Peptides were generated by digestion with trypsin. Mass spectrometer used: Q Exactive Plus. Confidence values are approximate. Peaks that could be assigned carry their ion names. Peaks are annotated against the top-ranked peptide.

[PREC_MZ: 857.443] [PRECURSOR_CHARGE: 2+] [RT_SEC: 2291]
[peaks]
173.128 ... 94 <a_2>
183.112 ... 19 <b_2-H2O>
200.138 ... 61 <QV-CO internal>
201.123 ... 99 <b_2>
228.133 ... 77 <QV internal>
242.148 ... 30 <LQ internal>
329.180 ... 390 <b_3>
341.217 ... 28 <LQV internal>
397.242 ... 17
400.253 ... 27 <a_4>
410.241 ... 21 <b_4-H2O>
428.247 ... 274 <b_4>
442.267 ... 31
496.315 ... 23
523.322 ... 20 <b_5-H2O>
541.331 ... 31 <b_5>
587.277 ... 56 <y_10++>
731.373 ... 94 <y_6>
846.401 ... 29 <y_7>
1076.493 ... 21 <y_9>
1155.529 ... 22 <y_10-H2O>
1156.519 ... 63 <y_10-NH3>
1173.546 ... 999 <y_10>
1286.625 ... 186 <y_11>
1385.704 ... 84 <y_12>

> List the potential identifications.
SLQVLPTEDQSNLNR (99%)

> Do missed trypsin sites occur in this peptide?
The peptide contains none.

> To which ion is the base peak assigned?
That's y_10 at m/z 1173.546, in other words the last 10 residues (PTEDQSNLNR), charge 1+.

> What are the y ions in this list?
y6, y7, y9, y10, y11 and y12.

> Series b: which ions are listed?
b2, b3, b4 and b5.